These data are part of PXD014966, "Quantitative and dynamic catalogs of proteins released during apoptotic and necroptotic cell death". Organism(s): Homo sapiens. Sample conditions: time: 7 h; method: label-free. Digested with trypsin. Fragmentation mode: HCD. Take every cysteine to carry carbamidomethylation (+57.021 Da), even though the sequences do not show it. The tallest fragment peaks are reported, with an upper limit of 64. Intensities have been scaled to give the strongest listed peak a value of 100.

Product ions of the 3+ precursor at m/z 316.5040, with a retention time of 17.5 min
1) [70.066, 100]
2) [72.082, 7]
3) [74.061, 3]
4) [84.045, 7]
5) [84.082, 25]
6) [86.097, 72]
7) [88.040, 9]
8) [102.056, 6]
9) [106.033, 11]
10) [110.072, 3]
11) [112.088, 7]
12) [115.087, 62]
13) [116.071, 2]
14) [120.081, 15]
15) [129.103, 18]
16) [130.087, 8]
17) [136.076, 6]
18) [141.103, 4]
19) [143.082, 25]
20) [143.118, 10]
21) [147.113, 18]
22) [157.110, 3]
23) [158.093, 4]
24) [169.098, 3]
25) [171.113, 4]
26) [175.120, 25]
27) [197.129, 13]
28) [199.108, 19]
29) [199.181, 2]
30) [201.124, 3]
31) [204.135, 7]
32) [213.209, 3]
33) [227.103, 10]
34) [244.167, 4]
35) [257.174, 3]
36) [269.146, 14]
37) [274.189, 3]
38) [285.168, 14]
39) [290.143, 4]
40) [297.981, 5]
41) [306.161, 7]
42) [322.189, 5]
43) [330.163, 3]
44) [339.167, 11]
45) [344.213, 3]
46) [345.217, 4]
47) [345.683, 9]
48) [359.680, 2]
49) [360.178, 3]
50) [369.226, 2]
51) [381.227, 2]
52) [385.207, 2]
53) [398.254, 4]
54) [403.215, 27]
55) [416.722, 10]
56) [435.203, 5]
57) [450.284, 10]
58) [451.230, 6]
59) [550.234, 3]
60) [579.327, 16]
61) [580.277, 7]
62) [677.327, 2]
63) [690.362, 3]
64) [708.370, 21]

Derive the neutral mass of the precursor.
It is 946.490 Da, since (m/z − 1.00728) × 3 gives that value.

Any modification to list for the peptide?
No, none.

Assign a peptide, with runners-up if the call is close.
  AAPEEFRK - very high, 99%

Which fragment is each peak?
| m/z | ion |
|---|---|
| 70.07 | immonium P |
| 74.06 | y1++ |
| 84.05 | immonium E-H2O |
| 84.08 | immonium K-NH3 |
| 102.06 | immonium E |
| 112.09 | immonium R-NH3 |
| 115.09 | a2+ |
| 120.08 | immonium F |
| 129.10 | y1-H2O+ |
| 130.09 | y1-NH3+ |
| 141.10 | internal-AP-CO |
| 143.08 | b2+ |
| 147.11 | y1+ |
| 169.10 | internal-AP |
| 199.11 | internal-PE-CO |
| 227.10 | internal-PE |
| 269.15 | y6+++ |
| 345.68 | y5-H2O++ |
| 403.22 | y6++ |
| 450.28 | y3+ |
| 579.33 | y4+ |
| 690.36 | y5-H2O+ |
| 708.37 | y5+ |